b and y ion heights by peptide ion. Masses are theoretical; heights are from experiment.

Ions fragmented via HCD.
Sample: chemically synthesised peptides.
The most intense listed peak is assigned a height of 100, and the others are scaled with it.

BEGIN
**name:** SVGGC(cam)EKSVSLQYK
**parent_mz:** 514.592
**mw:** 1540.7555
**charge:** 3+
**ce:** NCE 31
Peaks
147.113 : 9.0 <y1>
187.108 : 15.0 <b2>
310.176 : 12.0 <y2>
438.235 : 3.0 <y3>
551.319 : 2.0 <y4>
621.313 : 4.0 <y10²⁺>
638.351 : 8.0 <y5>
649.824 : 5.0 <y11²⁺>
678.335 : 100.0 <y12²⁺>
718.319 : 3.0 <b7>
727.869 : 3.0 <y13²⁺>
737.419 : 3.0 <y6>
805.351 : 3.0 <b8>
824.451 : 9.0 <y7>
952.546 : 4.0 <y8>
1081.589 : 2.0 <y9>
END

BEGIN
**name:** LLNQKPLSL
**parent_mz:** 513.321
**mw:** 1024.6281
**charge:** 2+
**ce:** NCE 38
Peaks
132.102 : 47.7 <y1>
219.134 : 65.1 <y2>
227.175 : 54.6 <b2>
332.218 : 5.8 <y3>
341.218 : 9.3 <b3>
429.271 : 100.0 <y4>
469.277 : 8.1 <b4>
557.366 : 61.6 <y5>
597.372 : 3.5 <b5>
685.424 : 9.3 <y6>
694.425 : 8.1 <b6>
799.467 : 31.4 <y7>
807.509 : 2.3 <b7>
894.541 : 2.3 <b8>
912.551 : 7.0 <y8>
END

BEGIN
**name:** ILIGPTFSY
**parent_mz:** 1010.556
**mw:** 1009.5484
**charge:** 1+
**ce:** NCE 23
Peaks
227.175 : 2.0 <b2>
397.281 : 2.0 <b4>
416.182 : 3.0 <y3>
494.334 : 1.0 <b5>
595.381 : 8.0 <b6>
614.282 : 43.0 <y5>
671.304 : 100.0 <y6>
742.450 : 39.0 <b7>
784.388 : 57.0 <y7>
829.482 : 20.0 <b8>
897.472 : 4.0 <y8>
END

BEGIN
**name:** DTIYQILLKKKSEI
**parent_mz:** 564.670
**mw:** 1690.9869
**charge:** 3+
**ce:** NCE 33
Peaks
132.102 : 11.0 <y1>
217.082 : 22.0 <b2>
330.166 : 2.0 <b3>
348.177 : 1.0 <y3>
423.276 : 3.0 <y7²⁺>
476.271 : 4.0 <y4>
479.818 : 4.0 <y8²⁺>
536.360 : 8.0 <y9²⁺>
600.390 : 17.0 <y10²⁺>
604.366 : 6.0 <y5>
672.916 : 7.0 <b11²⁺>
681.921 : 100.0 <y11²⁺>
732.461 : 7.0 <y6>
738.463 : 41.0 <y12²⁺>
780.953 : 3.0 <b13²⁺>
845.545 : 8.0 <y7>
958.630 : 10.0 <y8>
1071.714 : 5.0 <y9>
END

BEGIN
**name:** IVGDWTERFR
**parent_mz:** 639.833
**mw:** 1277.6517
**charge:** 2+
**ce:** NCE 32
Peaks
175.119 : 17.4 <y1>
213.160 : 13.0 <b2>
322.187 : 8.7 <y2>
447.733 : 100.0 <y6²⁺>
478.288 : 8.7 <y3>
505.246 : 4.3 <y7²⁺>
533.757 : 13.0 <y8²⁺>
583.291 : 21.7 <y9²⁺>
1066.506 : 8.7 <y8>
END

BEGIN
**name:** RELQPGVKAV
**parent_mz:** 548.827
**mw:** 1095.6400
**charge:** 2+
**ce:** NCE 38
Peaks
118.086 : 7.4 <y1>
189.123 : 11.1 <y2>
286.151 : 5.6 <b2>
312.677 : 5.6 <b5²⁺>
317.218 : 25.9 <y3>
341.188 : 7.4 <b6²⁺>
399.235 : 13.0 <b3>
490.288 : 53.7 <b9²⁺>
527.294 : 96.3 <b4>
570.361 : 5.6 <y6>
624.346 : 1.9 <b5>
681.368 : 90.7 <b6>
780.436 : 100.0 <b7>
908.531 : 14.8 <b8>
END

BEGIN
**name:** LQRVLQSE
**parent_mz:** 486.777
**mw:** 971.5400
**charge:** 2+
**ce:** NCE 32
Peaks
148.060 : 66.0 <y1>
235.092 : 94.0 <y2>
242.150 : 19.0 <b2>
249.163 : 7.0 <b4²⁺>
305.705 : 6.0 <b5²⁺>
363.151 : 6.0 <y3>
369.735 : 12.0 <b6²⁺>
398.251 : 34.0 <b3>
497.319 : 39.0 <b4>
610.404 : 79.0 <b5>
731.405 : 27.0 <y6>
738.462 : 100.0 <b6>
825.494 : 14.0 <b7>
859.463 : 26.0 <y7>
END

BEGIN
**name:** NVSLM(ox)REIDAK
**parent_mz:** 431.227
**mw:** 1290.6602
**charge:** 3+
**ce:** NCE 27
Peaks
147.113 : 14.0 <y1>
214.119 : 12.0 <b2>
218.150 : 67.0 <y2>
333.177 : 8.0 <y3>
366.206 : 6.0 <y6²⁺>
439.724 : 7.0 <y7²⁺>
446.261 : 3.0 <y4>
496.266 : 15.0 <y8²⁺>
539.782 : 100.0 <y9²⁺>
575.304 : 2.0 <y5>
589.316 : 11.0 <y10²⁺>
END

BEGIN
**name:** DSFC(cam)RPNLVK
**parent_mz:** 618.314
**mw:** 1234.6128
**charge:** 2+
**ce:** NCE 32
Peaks
147.113 : 74.0 <y1>
203.066 : 11.0 <b2>
246.181 : 36.0 <y2>
350.135 : 2.0 <b3>
359.265 : 6.0 <y3>
439.185 : 25.0 <b7²⁺>
443.750 : 4.0 <y7²⁺>
495.727 : 49.0 <b8²⁺>
510.165 : 2.0 <b4>
517.284 : 19.0 <y8²⁺>
545.261 : 7.0 <b9²⁺>
560.800 : 58.0 <y9²⁺>
570.361 : 14.0 <y5>
666.266 : 18.0 <b5>
726.462 : 8.0 <y6>
763.319 : 2.0 <b6>
877.362 : 63.0 <b7>
886.493 : 20.0 <y7>
990.446 : 100.0 <b8>
1033.561 : 10.0 <y8>
1089.515 : 66.0 <b9>
END

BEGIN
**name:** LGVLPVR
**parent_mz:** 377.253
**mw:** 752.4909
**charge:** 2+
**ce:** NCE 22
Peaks
171.113 : 24.0 <b2>
175.119 : 4.0 <y1>
242.666 : 3.0 <y4²⁺>
270.181 : 45.0 <b3>
292.200 : 5.0 <y5²⁺>
371.240 : 100.0 <y3>
383.265 : 5.0 <b4>
484.324 : 64.0 <y4>
583.393 : 29.0 <y5>
640.414 : 68.0 <y6>
END

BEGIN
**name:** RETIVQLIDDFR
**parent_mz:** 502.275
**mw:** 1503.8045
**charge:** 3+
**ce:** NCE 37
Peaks
175.119 : 10.0 <y1>
286.151 : 2.0 <b2>
300.179 : 2.0 <b5²⁺>
322.187 : 100.0 <y2>
387.199 : 15.0 <b3>
437.214 : 17.0 <y3>
500.283 : 64.0 <b4>
552.241 : 32.0 <y4>
599.351 : 46.0 <b5>
665.325 : 32.0 <y5>
727.410 : 41.0 <b6>
778.409 : 24.0 <y6>
840.494 : 8.0 <b7>
906.468 : 6.0 <y7>
END

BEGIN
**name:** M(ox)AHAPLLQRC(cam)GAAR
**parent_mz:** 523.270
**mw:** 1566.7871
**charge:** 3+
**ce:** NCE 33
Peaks
175.119 : 6.0 <y1>
219.080 : 3.0 <b2>
356.139 : 10.0 <b3>
409.706 : 1.0 <y7²⁺>
427.176 : 5.0 <b4>
466.248 : 2.0 <y8²⁺>
522.790 : 9.0 <y9²⁺>
534.245 : 3.0 <y5>
571.317 : 100.0 <y10²⁺>
606.835 : 67.0 <y11²⁺>
637.313 : 2.0 <b6>
661.826 : 2.0 <b12²⁺>
675.365 : 36.0 <y12²⁺>
710.883 : 8.0 <y13²⁺>
END